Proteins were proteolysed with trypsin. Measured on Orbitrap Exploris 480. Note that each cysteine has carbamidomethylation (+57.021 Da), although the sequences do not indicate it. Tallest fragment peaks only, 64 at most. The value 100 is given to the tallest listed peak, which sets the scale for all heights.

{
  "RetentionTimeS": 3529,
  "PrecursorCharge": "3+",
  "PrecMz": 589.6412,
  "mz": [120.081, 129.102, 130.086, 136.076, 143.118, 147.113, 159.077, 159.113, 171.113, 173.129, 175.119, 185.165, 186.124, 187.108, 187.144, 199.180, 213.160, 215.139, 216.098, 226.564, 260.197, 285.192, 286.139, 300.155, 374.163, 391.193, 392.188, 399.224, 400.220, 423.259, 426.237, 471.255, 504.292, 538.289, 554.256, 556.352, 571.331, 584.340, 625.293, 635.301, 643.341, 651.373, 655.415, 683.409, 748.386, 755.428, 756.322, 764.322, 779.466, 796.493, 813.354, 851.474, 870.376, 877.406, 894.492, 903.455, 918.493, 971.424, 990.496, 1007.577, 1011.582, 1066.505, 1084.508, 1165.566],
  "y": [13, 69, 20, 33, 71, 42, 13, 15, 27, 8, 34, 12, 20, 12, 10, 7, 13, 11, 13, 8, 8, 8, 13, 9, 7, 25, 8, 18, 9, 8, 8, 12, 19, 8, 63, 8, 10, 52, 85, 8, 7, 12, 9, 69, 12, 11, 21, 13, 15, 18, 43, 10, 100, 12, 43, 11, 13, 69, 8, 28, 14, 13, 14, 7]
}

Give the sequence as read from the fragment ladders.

Neutral precursor mass: 1765.902 Da, from m/z 589.6412 at charge 3+.

Stepping through the y ions from the C-terminus, beginning from water plus a proton (19.018):
y1 175.119: +156.101 = R
y3 391.193: +216.074 = a gap, perhaps D + T, or E + S
y4 554.256: +163.063 = Y
y5 625.293: +71.037 = A
y7 813.354: +188.061 = a gap, perhaps G + M, or S + T
y8 870.376: +57.022 = G
y9 971.424: +101.048 = T
y10 1084.508: +113.084 = L/I
From the last y ion to the whole peptide (MH+): 682.40 = a gap of unknown composition

The b-ion series, read from the N-terminus, with a start of 1.007 (one proton):
b2 186.124: +185.117 = a gap, perhaps G + K
b3 285.192: +99.068 = V
b4 400.220: +115.028 = D
b5 471.255: +71.035 = A
b6 584.340: +113.085 = L/I
b7 683.409: +99.069 = V
b8 796.493: +113.084 = L/I
b ion 1011.582: +215.089 = a gap, perhaps N + T, or Q + S

From b 1011.582, y 813.354 and the neutral mass: 57.02 = G
From b 1011.582, y 625.293 and the neutral mass: 131.04 = M

Together the steps give <185.117>VDALVLTGGMAY<216.074>R, with each open stretch written as its mass. L = Leu or Ile.

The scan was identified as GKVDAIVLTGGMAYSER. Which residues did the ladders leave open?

GK weighs 185.116, for the gap of 185.117.
SE weighs 216.075, for the gap of 216.074.
Its calculated mass is 1765.903 Da, and the precursor gives 1765.902.

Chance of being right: 99%
Matched peaks: 175.119 -> y1, 391.193 -> y3, 554.256 -> y4, 625.293 -> y5, 813.354 -> y7, 870.376 -> y8, 971.424 -> y9, 1084.508 -> y10, 186.124 -> b2, 285.192 -> b3, 400.220 -> b4, 471.255 -> b5, 584.340 -> b6, 683.409 -> b7, 796.493 -> b8, 1011.582 -> b11, 374.163 -> y3-NH3, 1066.505 -> y10-H2O, 1165.566 -> y11-H2O, 779.466 -> b8-NH3, 655.415 -> a7, 159.077 -> int. TG, 185.165 -> int. IV-CO, 187.144 -> int. LT-CO, 213.160 -> int. IV, 215.139 -> int. LT, 216.098 -> int. TGG, 286.139 -> int. VDA, 300.155 -> int. DAI, 399.224 -> int. VDAI, 136.076 -> imm. Y